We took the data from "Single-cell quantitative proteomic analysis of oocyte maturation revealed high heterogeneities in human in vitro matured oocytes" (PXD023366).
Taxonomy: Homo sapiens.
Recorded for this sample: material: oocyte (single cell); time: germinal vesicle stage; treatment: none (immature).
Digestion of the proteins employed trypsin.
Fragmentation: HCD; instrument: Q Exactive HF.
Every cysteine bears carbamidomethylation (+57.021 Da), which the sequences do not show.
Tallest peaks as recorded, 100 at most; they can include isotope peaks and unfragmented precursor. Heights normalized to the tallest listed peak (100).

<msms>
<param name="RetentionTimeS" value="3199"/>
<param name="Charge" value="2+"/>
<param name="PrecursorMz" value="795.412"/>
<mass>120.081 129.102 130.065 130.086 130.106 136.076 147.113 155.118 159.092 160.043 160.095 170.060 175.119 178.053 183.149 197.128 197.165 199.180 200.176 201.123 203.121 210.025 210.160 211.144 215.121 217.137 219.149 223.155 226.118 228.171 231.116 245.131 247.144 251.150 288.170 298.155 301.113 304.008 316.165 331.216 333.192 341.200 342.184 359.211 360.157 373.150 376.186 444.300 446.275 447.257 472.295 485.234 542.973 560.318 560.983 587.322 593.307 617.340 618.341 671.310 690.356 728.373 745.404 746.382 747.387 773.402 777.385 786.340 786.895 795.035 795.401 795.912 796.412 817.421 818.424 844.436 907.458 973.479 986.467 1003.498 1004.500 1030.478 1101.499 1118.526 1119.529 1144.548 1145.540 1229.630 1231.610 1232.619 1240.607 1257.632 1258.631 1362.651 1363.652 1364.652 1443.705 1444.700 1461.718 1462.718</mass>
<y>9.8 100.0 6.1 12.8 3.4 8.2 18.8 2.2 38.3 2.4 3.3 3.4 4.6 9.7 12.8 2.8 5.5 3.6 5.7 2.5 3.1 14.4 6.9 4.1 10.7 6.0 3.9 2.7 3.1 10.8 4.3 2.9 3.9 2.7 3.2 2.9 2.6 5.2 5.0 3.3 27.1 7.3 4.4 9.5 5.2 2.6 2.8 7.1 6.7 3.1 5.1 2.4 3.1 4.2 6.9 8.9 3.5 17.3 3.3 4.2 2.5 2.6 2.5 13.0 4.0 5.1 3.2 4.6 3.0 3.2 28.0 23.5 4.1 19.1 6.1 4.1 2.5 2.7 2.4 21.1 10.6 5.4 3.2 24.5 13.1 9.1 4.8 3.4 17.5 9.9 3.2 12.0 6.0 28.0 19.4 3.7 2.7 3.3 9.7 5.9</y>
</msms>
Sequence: KVMLDWAEGNLWK, 99%
Mods: none; Calculated monoisotopic mass: 1588.8072 Da; Explained intensity: 72%; Bonds covered: 12 of 12; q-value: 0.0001; Neutral mass: 1588.809 Da; Order taken from the database: none
Annotated peaks:
129.102: y1-H2O
159.092: immonium W
1362.651: y11
333.192: y2
1118.526: y9
1003.498: y8
1363.652: y11 isotope
817.421: y7
147.113: y1
1231.610: y10
617.340: y5
1119.529: y9 isotope
746.382: y6
130.086: y1-NH3
1257.632: b11
228.171: b2
1004.500: y8 isotope
1232.619: y10 isotope
1461.718: y12
359.211: b3
1144.548: b10
587.322: b5
341.200: b3-H2O
444.300: a4
210.160: b2-H2O
446.275: y3
818.424: y7 isotope
217.137: int. ML-CO
1258.631: b11 isotope
1462.718: y12 isotope
200.176: a2
360.157: int. MLD
773.402: b6
472.295: b4
316.165: y2-NH3
342.184: b3-NH3
231.116: int. VM
560.318: y4
211.144: b2-NH3
844.436: b7
747.387: y6 isotope
1364.652: y11 2nd isotope
1229.630: a11
130.106: y1-H2O isotope
618.341: y5 isotope
1444.700: y12-NH3
160.095: immonium W isotope
331.216: a3
1240.607: b11-NH3
1101.499: y9-NH3
203.121: int. VM-CO
786.895: prec-NH3 2+
245.131: int. ML
973.479: b8
1443.705: b12
728.373: y6-H2O
301.113: int. EGN
373.150: int. DWA
745.404: a6
986.467: y8-NH3